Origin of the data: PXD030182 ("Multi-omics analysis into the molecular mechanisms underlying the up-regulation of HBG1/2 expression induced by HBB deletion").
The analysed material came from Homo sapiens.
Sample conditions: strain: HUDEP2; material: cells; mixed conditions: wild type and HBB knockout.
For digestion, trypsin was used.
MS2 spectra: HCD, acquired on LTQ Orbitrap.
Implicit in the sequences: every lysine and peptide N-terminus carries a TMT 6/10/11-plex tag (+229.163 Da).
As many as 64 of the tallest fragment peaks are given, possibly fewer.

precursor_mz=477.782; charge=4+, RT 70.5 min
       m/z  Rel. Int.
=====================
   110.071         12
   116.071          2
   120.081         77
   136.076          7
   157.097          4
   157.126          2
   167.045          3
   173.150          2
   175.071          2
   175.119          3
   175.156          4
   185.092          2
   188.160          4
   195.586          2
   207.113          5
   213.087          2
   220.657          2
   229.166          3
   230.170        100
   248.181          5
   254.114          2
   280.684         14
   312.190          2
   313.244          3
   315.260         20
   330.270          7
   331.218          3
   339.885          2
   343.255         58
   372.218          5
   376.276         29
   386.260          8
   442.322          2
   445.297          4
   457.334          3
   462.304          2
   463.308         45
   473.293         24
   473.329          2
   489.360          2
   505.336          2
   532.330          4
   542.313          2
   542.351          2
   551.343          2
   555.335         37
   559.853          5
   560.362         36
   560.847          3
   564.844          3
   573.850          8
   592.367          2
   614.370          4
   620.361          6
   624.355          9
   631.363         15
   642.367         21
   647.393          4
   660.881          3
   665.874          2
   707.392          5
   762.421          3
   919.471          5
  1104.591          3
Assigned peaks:
  120.081 F immonium
  157.097 internal SP-CO
  185.092 internal SP
  213.087 internal PD
  230.170 whole tag
  280.684 y3^2
  315.260 a1
  343.255 b1
  376.276 y1
  445.297 y2-H2O
  463.308 y2
  473.293 internal KD
  505.336 internal FK
  542.351 y3-H2O
  551.343 y6-H2O^2
  555.335 b3
  560.362 y3
  564.844 b6-H2O^2
  573.850 b6^2
  592.367 internal SFK
  614.370 a4
  620.361 internal FKD
  624.355 b4-H2O
  631.363 b7^2
  642.367 b4
  647.393 y4
  665.874 b8-H2O^2
  707.392 internal DSFK
  762.421 y5
  919.471 internal PDSFKD
Shortlist: {"LPDSFKDSPSK": "99%"}
PTMs: only the fixed ones
Elemental formula: C78[13C]12H145N16[15N]3O25
Matched intensity: 82%
Bond coverage: 8 of 10
From protein: Stomatin (STOM, P27105)
Residues: 15-25
Species: Homo sapiens
Measured neutral mass: 1907.099 Da